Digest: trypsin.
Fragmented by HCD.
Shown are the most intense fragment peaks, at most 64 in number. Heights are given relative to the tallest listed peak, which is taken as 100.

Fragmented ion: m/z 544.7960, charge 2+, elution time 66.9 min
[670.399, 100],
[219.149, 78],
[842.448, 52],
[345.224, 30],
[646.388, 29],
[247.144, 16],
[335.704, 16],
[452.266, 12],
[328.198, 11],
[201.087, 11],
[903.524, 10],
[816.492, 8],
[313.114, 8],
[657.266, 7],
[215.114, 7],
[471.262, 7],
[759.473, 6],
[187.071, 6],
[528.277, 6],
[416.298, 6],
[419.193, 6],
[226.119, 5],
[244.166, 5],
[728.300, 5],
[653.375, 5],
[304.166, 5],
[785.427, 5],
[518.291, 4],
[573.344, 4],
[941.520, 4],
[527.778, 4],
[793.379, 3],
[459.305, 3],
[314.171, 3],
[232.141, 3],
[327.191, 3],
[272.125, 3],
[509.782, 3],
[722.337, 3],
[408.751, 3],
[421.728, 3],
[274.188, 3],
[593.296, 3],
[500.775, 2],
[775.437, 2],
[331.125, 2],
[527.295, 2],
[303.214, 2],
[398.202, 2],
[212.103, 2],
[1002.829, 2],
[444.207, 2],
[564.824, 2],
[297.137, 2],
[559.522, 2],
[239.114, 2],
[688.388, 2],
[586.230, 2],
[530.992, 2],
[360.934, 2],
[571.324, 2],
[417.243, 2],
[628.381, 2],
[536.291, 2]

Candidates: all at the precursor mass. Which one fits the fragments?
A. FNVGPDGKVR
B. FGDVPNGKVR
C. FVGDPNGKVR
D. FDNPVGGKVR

Answer: C, FVGDPNGKVR. Matches (b and y ions) = 4 for A, 8 for B, 13 for C and 4 for D.

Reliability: 99%
Marked peaks: y6 at 670.399, a2 at 219.149, y8 at 842.448, b2 at 247.144, y6^2 at 335.704, y9^2 at 471.262, b4 at 419.193, y6-NH3 at 653.375, b3 at 304.166, y7 at 785.427, y5 at 573.344, y9 at 941.520, y4 at 459.305, y6-NH3^2 at 327.191, internal VGD at 272.125, y8^2 at 421.728, y2 at 274.188, internal PN at 212.103